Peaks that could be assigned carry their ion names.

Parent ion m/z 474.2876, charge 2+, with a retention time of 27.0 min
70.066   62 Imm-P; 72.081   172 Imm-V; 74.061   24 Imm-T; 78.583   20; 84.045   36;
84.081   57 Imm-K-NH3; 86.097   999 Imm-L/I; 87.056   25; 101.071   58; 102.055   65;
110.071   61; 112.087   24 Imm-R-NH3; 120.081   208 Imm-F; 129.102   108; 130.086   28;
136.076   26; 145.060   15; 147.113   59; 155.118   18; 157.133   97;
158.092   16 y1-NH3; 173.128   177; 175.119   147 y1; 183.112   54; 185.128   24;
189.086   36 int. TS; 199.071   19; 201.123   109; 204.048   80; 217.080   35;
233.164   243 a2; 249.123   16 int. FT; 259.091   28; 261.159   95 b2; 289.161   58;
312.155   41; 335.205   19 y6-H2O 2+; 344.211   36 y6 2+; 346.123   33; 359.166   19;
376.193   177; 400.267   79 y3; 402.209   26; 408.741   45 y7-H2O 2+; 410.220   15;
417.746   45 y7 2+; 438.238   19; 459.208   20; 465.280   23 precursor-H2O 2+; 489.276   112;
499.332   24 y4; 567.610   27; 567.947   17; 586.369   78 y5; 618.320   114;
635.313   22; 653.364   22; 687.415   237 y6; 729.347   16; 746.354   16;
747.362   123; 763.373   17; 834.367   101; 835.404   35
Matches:
- IFTSVPKR [98%]
Modified residues: none; Elemental formula: C44H74N12O11; Precursor mass error: +0.7 ppm; Explained intensity: 55%; Bond coverage: 6 of 7; Protein match: BolA-like protein 3 (BOLA3, Q53S33); Species: Homo sapiens; Measured neutral mass: 946.561 Da
Another precursor seems to contribute: LSEELSGGR (2+, m/z 474.24): b2 = 201.12, y3 = 289.16, y4 = 376.19, b4 = 459.21, y5 = 489.28, y6 = 618.32, y7 = 747.36

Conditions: The specimen is from Homo sapiens. Sample conditions: strain: HEK293; material: cell lysate; extract: GFP-Trap affinity pull-down. Protein digestion was performed with trypsin. Spectra were recorded on Q Exactive HF-X using HCD fragmentation.